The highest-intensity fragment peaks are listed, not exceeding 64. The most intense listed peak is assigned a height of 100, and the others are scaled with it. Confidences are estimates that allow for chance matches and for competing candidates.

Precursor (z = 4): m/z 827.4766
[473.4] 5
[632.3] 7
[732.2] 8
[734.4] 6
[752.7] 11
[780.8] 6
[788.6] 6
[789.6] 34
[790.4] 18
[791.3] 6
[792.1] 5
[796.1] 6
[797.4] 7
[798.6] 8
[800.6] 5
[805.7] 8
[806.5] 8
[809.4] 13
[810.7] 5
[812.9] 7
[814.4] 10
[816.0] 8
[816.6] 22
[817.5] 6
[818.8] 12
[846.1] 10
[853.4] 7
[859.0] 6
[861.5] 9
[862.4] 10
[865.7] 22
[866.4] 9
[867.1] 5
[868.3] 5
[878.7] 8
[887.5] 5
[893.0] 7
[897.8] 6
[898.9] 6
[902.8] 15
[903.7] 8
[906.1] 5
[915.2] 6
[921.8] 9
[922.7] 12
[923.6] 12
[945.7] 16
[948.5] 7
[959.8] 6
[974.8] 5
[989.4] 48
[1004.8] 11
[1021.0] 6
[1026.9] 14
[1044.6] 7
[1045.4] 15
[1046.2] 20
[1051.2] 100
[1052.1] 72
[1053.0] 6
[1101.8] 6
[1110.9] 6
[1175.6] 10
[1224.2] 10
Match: (tmt)-LMASTQPFK(tmt)DIINNTSLAELEK(tmt)R
Posterior probability: 99%
Lower-ranked matches: -
Calculated mass: 3305.8626 Da
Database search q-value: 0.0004
Protein match: Poly(A)-specific ribonuclease PARN (Parn, Q8VDG3)
Position in protein: 320-342
Measured neutral mass: 3305.877 Da
Peaks accounted for:
  974.8 y6
  752.7 y11^2+
  809.4 y12^2+
  865.7 y13^2+
  1175.6 y16^2+
  1224.2 y17^2+
  921.8 y20^3+
  989.4 y22^3+
  632.3 b4
  861.5 b6
  789.6 b10^2+
  846.1 b11^2+
  902.8 b12^2+
  959.8 b13^2+

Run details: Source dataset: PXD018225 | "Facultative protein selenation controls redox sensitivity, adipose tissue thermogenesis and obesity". Organism: Mus musculus. Digestion enzyme: trypsin. Fragmentation was carried out by CID, with LTQ Orbitrap Velos as the instrument. Expect fragment mass errors of up to 0.5 m/z.